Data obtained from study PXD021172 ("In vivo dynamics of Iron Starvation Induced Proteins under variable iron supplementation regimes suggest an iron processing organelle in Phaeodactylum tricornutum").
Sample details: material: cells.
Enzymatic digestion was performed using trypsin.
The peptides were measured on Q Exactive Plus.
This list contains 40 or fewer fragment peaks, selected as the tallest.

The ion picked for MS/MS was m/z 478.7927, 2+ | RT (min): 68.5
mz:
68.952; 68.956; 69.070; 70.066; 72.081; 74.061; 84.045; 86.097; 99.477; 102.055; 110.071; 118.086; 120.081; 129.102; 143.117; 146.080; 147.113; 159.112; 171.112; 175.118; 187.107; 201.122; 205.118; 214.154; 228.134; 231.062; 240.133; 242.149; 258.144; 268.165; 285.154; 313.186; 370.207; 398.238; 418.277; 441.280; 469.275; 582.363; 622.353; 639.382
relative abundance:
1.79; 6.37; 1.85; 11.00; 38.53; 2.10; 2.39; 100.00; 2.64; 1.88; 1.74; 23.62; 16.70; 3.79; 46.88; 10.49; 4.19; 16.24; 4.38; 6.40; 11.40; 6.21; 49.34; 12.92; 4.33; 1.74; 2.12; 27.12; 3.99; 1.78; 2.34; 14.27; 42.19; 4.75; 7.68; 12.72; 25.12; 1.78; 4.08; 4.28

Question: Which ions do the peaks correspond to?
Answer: 118.086 is y(1); 205.118 is y(2); 171.112 is b(1); 242.149 is b(2); 313.186 is b(3); 370.207 is b(4); 469.275 is b(5); 582.363 is b(6); 639.382 is b(7); 187.107 is y(2)-H2O; 143.117 is a(1); 214.154 is a(2); 441.280 is a(5); 201.122 is int. LS; 228.134 is int. AGV; 240.133 is int. GLS-H2O; 258.144 is int. GLS; 72.081 is imm(V); 86.097 is imm(L/I)

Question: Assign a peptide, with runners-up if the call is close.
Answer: [Carbamidomethyl]-IAAGVIGLSV
Confidence: 0.90
Other contenders: none

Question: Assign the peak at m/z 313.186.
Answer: m/z 313.186 is due to b(3), that is, the first 3 residues (IAA), charge 1+.

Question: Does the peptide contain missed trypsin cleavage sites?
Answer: Zero missed sites.